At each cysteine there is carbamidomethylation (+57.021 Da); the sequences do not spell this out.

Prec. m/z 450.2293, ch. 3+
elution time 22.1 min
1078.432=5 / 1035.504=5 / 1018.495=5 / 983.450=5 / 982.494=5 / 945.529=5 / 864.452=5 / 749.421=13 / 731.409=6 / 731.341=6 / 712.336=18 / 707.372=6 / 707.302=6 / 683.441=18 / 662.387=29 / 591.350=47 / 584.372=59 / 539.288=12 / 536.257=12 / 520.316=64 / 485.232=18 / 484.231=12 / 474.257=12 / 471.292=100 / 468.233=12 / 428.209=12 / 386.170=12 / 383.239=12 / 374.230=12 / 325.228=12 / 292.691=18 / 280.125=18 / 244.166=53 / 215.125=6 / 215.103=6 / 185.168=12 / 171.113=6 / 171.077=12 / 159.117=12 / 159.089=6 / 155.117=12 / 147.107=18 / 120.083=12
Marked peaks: b2+ 215.10, b4+ 428.21, b5+ 485.23, y4+ 520.32, y5+ 591.35, y6+ 662.39, y7-H2O+ 731.41, y7+ 749.42, y8+ 864.45, y10-NH3+ 1018.50, y10+ 1035.50
Peptide: VDVNGDSAAPIYK, probability 0.99
Mods: none; Monoisotopic mass: 1347.6670 Da; Error: -0.7 ppm; Share of listed intensity explained: 29%; Cleavages seen: 8 of 12; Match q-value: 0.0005; Precursor neutral mass: 1347.666 Da

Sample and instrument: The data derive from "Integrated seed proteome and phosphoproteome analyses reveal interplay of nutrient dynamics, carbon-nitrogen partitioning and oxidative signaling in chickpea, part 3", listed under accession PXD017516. The biological source of the sample is Cicer arietinum. Sample details: material: seed; extract: TiO2 phosphopeptide enrichment. Cleavage enzyme: trypsin. Instrument: TripleTOF 6600.